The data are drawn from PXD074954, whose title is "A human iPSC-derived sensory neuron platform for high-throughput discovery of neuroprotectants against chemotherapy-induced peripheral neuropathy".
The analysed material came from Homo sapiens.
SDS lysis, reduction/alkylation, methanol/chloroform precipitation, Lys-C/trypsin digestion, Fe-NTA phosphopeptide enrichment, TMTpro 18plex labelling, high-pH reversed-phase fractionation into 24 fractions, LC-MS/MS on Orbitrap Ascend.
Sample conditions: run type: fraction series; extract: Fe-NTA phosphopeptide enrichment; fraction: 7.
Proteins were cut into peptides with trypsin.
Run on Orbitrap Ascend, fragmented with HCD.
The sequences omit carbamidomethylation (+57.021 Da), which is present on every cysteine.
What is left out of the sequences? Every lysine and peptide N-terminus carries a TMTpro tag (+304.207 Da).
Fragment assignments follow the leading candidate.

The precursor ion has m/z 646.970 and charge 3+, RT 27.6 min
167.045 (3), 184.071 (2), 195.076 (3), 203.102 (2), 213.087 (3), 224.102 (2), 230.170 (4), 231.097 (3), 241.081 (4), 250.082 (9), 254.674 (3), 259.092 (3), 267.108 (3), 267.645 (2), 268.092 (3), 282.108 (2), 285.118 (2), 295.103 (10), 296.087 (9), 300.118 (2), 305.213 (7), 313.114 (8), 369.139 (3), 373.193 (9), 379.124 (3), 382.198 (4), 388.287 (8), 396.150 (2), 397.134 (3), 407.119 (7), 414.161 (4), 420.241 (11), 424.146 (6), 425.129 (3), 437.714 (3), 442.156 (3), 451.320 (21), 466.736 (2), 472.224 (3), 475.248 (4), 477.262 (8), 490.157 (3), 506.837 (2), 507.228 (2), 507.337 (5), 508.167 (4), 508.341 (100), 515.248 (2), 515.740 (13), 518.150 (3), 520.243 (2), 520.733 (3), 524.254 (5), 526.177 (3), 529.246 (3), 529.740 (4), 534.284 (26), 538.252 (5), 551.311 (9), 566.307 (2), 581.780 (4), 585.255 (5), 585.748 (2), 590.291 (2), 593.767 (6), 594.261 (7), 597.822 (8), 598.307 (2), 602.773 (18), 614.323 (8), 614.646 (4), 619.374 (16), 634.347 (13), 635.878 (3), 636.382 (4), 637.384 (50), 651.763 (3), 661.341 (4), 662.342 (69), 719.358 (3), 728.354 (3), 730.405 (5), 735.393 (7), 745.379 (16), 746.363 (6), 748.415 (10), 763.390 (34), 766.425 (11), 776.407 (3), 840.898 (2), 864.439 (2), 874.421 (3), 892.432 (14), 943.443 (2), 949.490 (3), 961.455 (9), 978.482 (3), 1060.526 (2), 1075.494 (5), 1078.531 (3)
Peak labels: 451.320 -> y1, 508.341 -> y2, 254.674 -> y2++, 637.384 -> y3, 766.425 -> y4, 420.241 -> b1, 477.262 -> b2, 534.284 -> b3, 662.342 -> b4, 763.390 -> b5, 892.432 -> b6, 619.374 -> y3-H2O, 748.415 -> y4-H2O, 949.490 -> y6-H3PO4, 475.248 -> y6-H3PO4++, 1078.531 -> y7-H3PO4, 590.291 -> y8-H3PO4++, 745.379 -> b5-H2O, 746.363 -> b5-NH3, 874.421 -> b6-H2O, 961.455 -> b7-H3PO4, 1075.494 -> b8-H3PO4, 634.347 -> a4, 735.393 -> a5, 864.439 -> a6, 203.102 -> int(TE-CO), 213.087 -> int(TE-H2O), 231.097 -> int(TE), 241.081 -> int(EE-H2O), 259.092 -> int(EE), 305.213 -> intact tag
Match: DGGQTES[Phospho]NEEGK
Est. probability: 99%
Intensity explained: 61% | Taxon: Homo sapiens | Precursor neutral mass: 1937.888 Da | Residues the ladder does not order: S7-N8